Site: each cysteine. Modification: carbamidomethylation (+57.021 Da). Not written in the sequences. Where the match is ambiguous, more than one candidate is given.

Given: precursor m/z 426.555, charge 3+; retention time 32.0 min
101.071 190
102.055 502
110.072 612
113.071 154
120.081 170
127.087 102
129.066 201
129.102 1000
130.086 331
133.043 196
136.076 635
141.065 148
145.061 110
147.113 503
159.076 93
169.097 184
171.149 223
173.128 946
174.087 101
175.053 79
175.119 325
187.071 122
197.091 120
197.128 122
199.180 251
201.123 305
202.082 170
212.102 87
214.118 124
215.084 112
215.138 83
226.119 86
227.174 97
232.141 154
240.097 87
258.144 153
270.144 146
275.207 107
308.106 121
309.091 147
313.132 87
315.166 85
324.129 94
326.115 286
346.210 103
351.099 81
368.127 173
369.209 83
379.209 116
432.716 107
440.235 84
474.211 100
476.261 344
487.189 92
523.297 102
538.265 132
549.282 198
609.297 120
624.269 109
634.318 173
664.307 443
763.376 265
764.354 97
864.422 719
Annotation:
147.11,y1+ +K
275.21,y2+ +K
549.28,y4+ +NC
664.31,y5+ +D
763.38,y6+ +V
864.42,y7+ +T
432.72,y7++
214.12,b2+ +VN
129.10,y1-H2O+
130.09,y1-NH3+
197.09,b2-NH3+
315.17,internal NSI
133.04,Imm-C(cam)
Ranked matches:
- VNSITVDNCKK	99%
Modified residues: only the fixed ones | Calculated mass: 1276.6445 Da | Share of listed intensity explained: 31% | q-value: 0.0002 | Taxon: Mus musculus

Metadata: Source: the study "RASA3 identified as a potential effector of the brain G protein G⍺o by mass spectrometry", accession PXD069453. The material is from Mus musculus. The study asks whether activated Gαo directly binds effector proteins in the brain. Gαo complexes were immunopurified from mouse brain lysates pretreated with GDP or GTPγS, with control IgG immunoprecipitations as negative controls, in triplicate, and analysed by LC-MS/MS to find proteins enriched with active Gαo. The digestion used trypsin. The measurements used Q Exactive Plus as the mass spectrometer and HCD for fragmentation.